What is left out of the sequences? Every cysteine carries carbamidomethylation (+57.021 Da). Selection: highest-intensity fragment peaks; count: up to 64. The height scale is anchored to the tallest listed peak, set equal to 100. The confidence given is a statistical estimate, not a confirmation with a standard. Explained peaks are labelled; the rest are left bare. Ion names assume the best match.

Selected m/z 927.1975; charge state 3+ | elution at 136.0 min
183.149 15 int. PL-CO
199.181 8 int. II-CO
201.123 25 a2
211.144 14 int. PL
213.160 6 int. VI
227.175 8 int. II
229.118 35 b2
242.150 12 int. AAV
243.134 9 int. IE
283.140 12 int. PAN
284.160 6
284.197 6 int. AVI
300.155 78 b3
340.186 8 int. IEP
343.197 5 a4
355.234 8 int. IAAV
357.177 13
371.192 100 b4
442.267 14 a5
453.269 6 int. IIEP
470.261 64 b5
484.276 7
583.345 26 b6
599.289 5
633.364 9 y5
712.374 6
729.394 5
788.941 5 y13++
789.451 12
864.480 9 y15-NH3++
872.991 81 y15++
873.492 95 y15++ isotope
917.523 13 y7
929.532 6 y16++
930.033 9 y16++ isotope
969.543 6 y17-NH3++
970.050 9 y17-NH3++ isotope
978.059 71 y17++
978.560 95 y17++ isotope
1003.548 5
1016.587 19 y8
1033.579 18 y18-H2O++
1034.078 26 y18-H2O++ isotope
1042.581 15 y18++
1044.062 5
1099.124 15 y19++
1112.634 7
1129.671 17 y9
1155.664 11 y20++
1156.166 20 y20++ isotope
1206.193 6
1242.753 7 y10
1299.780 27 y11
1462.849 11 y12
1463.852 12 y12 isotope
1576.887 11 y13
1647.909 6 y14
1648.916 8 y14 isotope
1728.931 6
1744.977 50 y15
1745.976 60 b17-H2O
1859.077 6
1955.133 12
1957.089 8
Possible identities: {"DIAAVIIEPLPANYGLLVQRPEFLK": "secure, 99%"}
Mods: none | Molecular formula: C131H211N31O35 | Precursor mass error: +0.8 ppm | Explained intensity: 92% | Bond coverage: 18 of 24 | Protein: Glutamate-1-semialdehyde 2,1-aminomutase (hemL, Q6MHT9) | Residues: 199-223 | Observed mass: 2778.571 Da | Order not fixed by the main ion series: D1-I2, Q19-R20, P21-K25

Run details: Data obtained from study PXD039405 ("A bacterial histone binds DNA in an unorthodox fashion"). The sample: organism: Bdellovibrio bacteriovorus; material: cells; extract: whole cell extract; method: Q Exactive, HCD, 120 min gradient. Proteins were proteolysed with trypsin. Fragmented using HCD.